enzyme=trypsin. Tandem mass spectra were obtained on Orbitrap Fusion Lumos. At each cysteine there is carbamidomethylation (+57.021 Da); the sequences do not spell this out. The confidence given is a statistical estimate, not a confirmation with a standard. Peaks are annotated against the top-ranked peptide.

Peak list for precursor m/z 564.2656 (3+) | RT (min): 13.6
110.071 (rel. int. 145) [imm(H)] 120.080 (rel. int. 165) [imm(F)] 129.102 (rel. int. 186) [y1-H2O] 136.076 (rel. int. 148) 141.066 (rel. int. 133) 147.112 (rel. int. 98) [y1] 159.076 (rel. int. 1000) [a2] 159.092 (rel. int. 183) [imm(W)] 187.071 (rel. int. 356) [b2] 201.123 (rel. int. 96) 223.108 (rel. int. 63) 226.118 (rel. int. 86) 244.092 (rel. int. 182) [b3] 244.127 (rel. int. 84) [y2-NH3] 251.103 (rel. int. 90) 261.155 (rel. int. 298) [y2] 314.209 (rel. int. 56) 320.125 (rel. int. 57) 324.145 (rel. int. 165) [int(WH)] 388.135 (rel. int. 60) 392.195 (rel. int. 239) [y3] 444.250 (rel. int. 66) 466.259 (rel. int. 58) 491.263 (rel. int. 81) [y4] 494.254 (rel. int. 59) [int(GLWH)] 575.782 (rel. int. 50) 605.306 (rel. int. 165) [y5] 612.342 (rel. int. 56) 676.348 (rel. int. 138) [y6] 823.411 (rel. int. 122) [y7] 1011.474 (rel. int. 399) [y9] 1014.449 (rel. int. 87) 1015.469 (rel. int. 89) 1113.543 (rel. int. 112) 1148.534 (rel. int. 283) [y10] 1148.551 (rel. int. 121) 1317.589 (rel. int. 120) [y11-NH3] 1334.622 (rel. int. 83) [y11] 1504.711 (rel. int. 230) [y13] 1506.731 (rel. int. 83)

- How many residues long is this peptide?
  Residue count: 15.

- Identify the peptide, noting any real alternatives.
  1) DAGLWHGMFANVMNK, confident, 99%

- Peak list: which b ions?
  b2 and b3.

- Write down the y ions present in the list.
  y1, y2, y3, y4, y5, y6, y7, y9, y10, y11 and y13.

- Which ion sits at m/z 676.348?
  For m/z 676.348, the assignment is y6: the last 6 residues (ANVMNK), charge 1+.

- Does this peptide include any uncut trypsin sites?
  None present.